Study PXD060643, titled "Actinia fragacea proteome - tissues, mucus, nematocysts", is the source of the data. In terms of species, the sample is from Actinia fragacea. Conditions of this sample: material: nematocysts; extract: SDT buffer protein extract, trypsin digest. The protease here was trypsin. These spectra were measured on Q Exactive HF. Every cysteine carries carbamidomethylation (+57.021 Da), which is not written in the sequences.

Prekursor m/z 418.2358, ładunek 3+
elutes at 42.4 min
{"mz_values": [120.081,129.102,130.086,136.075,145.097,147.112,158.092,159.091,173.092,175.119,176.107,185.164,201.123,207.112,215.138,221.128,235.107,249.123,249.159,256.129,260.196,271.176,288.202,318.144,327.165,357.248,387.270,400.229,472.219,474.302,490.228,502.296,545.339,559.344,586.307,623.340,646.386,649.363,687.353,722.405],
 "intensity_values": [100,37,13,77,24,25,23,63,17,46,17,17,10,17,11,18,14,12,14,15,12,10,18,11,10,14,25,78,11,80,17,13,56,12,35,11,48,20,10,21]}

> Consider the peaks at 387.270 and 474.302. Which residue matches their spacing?
Gap 87.032: serine (S), residue mass 87.032.

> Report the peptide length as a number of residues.
It has 12 residues.

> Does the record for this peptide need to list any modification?
Negative.

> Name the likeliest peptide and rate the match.
YATTAVTASVLR (99%)

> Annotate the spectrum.
175.119 y1 +R, 288.202 y2 +L, 387.270 y3 +V, 474.302 y4 +S, 545.339 y5 +A, 646.386 y6 +T, 235.107 b2 +YA, 158.092 y1-NH3, 271.176 y2-NH3, 318.144 b3-H2O, 490.228 b5-H2O, 207.112 a2, 145.097 AT-CO internal, 173.092 AT internal, 201.123 VT internal, 136.075 imm(Y)

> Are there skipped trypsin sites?
No missed cleavages.

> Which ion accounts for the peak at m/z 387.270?
The ion y3 accounts for m/z 387.270: the last 3 residues (VLR), charge 1+.